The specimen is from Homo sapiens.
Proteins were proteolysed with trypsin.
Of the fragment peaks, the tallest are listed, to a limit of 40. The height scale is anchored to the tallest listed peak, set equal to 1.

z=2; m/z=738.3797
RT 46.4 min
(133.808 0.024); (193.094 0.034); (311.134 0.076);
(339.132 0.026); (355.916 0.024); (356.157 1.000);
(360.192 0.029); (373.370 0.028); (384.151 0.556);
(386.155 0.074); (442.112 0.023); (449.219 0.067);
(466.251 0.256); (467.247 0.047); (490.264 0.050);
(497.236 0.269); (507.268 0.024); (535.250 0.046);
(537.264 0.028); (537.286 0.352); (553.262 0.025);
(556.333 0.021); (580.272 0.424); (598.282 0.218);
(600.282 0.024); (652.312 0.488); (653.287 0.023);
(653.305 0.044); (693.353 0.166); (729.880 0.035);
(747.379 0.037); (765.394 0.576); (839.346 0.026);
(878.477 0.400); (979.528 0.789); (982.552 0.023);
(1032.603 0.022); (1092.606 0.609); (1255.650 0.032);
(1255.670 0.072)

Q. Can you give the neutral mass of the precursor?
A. Evaluating 2 × (m/z − 1.00728) gives 1474.745 Da.

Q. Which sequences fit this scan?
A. {"[Carbamidomethyl]-YYITIIDAPGHR": "good"}

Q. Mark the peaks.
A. 193.094 [a1]; 356.157 [a2]; 384.151 [b2]; 449.219 [y4-NH3]; 466.251 [y4]; 490.264 [y9++]; 497.236 [b3]; 537.286 [y5]; 580.272 [b4-H2O]; 598.282 [b4]; 652.312 [y6]; 693.353 [b5-H2O]; 747.379 [y7-H2O]; 765.394 [y7]; 878.477 [y8]; 979.528 [y9]; 1092.606 [y10]; 1255.670 [y11]

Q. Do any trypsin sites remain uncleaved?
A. No missed sites.